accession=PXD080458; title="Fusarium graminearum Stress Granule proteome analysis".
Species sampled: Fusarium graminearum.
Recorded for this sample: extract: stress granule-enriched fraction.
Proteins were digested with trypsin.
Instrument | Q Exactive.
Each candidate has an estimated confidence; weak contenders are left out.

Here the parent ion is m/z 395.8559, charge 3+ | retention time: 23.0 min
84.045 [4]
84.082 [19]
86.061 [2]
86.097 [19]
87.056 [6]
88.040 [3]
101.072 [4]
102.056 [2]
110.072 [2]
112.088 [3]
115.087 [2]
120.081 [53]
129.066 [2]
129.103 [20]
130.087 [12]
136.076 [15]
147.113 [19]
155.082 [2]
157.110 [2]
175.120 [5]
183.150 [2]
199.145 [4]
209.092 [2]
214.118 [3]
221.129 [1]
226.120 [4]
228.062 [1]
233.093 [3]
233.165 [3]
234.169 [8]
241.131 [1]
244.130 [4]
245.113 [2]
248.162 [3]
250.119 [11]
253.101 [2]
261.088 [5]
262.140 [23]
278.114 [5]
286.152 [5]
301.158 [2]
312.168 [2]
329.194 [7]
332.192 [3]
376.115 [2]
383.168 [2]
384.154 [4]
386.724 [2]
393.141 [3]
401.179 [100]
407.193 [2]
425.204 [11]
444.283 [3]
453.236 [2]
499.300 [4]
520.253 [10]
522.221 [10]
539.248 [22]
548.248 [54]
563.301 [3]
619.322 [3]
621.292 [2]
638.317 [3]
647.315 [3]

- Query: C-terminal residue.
  Lysine [K].

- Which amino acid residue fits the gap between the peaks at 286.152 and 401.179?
  The match is aspartate (D): gap 115.027, residue mass 115.027.

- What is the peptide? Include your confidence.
  REDFVNYDK
ID confidence: 99%

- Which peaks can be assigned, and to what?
  84.045 [E-H2O immonium], 84.082 [K-NH3 immonium], 87.056 [N immonium], 88.040 [D immonium], 102.056 [E immonium], 112.088 [R-NH3 immonium], 120.081 [F immonium], 129.103 [y(1)-H2O], 130.087 [y(1)-NH3], 136.076 [Y immonium], 147.113 [y(1)], 214.118 [int. VN], 244.130 [y(2)-H2O], 245.113 [y(2)-NH3], 250.119 [int. NY-CO], 262.140 [y(2)], 278.114 [int. NY], 286.152 [b(2)], 383.168 [b(3)-H2O], 384.154 [b(3)-NH3], 393.141 [int. NYD], 401.179 [b(3)], 407.193 [y(3)-H2O], 425.204 [y(3)], 520.253 [a(4)], 522.221 [y(4)-NH3], 539.248 [y(4)], 548.248 [b(4)], 619.322 [a(5)], 621.292 [y(5)-NH3], 638.317 [y(5)], 647.315 [b(5)]